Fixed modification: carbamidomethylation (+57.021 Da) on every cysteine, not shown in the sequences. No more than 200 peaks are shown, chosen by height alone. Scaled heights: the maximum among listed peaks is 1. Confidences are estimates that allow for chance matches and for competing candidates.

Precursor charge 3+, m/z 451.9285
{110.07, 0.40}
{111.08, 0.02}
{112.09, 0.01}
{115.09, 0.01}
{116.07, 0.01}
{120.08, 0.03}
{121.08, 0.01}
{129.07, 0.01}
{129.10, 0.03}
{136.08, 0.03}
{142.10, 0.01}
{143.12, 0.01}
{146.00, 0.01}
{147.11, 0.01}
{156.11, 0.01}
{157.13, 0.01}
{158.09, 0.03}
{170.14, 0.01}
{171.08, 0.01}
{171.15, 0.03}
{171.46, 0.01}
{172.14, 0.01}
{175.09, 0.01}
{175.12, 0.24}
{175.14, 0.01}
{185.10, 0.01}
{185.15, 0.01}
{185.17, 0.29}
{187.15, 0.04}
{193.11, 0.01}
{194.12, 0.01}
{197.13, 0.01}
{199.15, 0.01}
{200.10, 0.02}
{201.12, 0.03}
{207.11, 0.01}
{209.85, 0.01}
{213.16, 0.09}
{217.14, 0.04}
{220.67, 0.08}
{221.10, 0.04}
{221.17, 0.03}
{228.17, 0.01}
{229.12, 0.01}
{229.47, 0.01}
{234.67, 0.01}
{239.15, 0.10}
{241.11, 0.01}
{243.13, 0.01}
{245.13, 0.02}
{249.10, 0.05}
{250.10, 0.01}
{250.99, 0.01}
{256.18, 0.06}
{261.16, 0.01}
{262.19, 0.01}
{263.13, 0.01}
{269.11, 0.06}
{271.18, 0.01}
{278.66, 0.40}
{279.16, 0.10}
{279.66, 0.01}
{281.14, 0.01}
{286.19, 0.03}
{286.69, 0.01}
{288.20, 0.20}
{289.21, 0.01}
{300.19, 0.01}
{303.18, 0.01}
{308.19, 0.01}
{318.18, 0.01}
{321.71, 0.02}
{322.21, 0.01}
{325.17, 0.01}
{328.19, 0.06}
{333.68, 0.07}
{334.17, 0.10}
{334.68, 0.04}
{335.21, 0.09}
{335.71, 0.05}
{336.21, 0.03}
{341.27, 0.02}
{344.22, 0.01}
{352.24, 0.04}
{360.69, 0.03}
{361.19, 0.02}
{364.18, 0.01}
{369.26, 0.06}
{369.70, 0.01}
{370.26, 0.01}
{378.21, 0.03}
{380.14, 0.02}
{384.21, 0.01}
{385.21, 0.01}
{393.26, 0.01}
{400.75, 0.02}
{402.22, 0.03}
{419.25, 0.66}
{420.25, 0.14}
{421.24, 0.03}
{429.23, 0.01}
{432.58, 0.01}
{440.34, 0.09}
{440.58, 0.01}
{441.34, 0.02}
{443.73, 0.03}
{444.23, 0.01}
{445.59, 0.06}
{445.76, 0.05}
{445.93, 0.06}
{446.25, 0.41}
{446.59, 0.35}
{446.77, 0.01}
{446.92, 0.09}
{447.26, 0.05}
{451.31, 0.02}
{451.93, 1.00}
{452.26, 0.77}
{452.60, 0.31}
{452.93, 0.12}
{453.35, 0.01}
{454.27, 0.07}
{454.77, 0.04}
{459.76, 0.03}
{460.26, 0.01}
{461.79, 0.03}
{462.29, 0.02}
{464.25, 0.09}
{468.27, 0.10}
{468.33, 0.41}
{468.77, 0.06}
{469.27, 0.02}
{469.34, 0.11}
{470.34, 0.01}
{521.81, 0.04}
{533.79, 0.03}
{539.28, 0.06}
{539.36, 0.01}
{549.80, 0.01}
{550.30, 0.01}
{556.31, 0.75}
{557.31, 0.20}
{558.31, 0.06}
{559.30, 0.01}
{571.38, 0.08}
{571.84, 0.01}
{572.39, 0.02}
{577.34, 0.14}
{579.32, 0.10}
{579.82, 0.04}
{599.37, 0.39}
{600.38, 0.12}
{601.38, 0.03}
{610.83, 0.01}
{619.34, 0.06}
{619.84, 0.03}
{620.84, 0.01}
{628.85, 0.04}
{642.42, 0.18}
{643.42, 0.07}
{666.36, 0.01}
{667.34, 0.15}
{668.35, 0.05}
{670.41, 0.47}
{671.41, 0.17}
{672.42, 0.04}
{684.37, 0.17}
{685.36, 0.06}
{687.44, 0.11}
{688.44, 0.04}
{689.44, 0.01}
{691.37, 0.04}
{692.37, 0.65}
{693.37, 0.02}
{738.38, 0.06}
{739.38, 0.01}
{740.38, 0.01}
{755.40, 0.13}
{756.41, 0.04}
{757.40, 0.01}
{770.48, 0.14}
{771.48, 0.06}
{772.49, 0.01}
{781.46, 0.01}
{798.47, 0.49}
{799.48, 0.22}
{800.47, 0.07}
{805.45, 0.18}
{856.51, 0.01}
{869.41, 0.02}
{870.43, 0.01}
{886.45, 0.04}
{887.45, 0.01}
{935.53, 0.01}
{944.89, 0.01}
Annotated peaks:
175.12,y1+
288.20,y2+
419.25,y3+
556.31,y4+
278.66,y4++
684.37,y5+
755.40,y6+
378.21,y6++
886.45,y7+
443.73,y7++
549.80,y9++
256.18,b2+
369.26,b3+
468.33,b4+
234.67,b4++
599.37,b5+
300.19,b5++
670.41,b6+
798.47,b7+
935.53,b8+
468.27,b8++
533.79,b9++
158.09,y1-NH3+
271.18,y2-NH3+
402.22,y3-NH3+
539.28,y4-NH3+
667.34,y5-NH3+
334.17,y5-NH3++
738.38,y6-NH3+
369.70,y6-NH3++
619.34,y10-NH3++
239.15,b2-NH3+
352.24,b3-NH3+
459.76,b8-NH3++
341.27,a3+
440.34,a4+
642.42,a6+
770.48,a7+
446.25,p-NH3+++
451.93,p+++
185.17,LV-CO internal
200.10,AQ internal
213.16,LV internal
217.14,MI-CO internal
241.11,HM-CO internal
245.13,MI internal
269.11,HM internal
110.07,immonium H
112.09,immonium R-NH3
111.08,immonium H isotope
279.16,y4++ isotope
289.21,y2+ isotope
334.68,y5-NH3++ isotope
370.26,b3+ isotope
420.25,y3+ isotope
441.34,a4+ isotope
444.23,y7++ isotope
446.59,p-NH3+++ isotope
446.92,p-NH3+++ 2nd isotope
447.26,p-NH3+++ 3rd isotope
452.26,p+++ isotope
452.60,p+++ 2nd isotope
452.93,p+++ 3rd isotope
460.26,b8-NH3++ isotope
468.77,b8++ isotope
469.27,b8++ 2nd isotope
469.34,b4+ isotope
470.34,b4+ 2nd isotope
550.30,y9++ isotope
557.31,y4+ isotope
558.31,y4+ 2nd isotope
600.38,b5+ isotope
601.38,b5+ 2nd isotope
619.84,y10-NH3++ isotope
643.42,a6+ isotope
668.35,y5-NH3+ isotope
671.41,b6+ isotope
672.42,b6+ 2nd isotope
739.38,y6-NH3+ isotope
740.38,y6-NH3+ 2nd isotope
756.41,y6+ isotope
757.40,y6+ 2nd isotope
771.48,a7+ isotope
772.49,a7+ 2nd isotope
799.48,b7+ isotope
800.47,b7+ 2nd isotope
887.45,y7+ isotope
Proposed peptide: VRLVMAQHMIR
Probability: 99%
Mods: none | Formula: C58H104N20O13S2 | Precursor mass error: +7.6 ppm | Backbone bonds with an ion: 9 of 10 | Source protein: Large proline-rich protein BAG6 (BAG6, P46379) | Measured neutral mass: 1352.764 Da | Order taken from the database: V1-R2

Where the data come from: The specimen is from Homo sapiens. Protein digestion was performed with trypsin. Fragmentation method: HCD.